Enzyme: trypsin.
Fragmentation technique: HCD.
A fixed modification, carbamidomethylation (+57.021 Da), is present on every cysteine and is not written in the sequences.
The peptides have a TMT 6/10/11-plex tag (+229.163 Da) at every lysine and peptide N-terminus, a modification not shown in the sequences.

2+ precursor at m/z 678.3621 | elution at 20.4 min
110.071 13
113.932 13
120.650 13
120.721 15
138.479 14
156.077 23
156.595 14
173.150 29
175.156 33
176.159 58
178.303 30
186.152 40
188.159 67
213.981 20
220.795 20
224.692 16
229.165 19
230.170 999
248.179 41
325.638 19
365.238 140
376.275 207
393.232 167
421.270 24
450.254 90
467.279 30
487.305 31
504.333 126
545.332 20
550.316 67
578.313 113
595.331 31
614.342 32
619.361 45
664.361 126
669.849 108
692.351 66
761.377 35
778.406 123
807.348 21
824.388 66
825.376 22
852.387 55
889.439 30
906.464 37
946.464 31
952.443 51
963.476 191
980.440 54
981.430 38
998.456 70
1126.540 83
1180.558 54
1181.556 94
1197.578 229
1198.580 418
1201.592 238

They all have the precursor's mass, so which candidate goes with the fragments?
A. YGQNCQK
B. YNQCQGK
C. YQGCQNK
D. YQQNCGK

The answer is A.

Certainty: 99%
Identified fragments: 376.275 y_1, 504.333 y_2, 664.361 y_3, 778.406 y_4, 906.464 y_5, 393.232 b_1, 450.254 b_2, 578.313 b_3, 692.351 b_4, 852.387 b_5, 980.440 b_6, 487.305 y_2-NH3, 761.377 y_4-NH3, 889.439 y_5-NH3, 946.464 y_6-NH3, 365.238 a_1, 550.316 a_3, 824.388 a_5, 952.443 a_6, 669.849 p-NH3++, 230.170 tag ion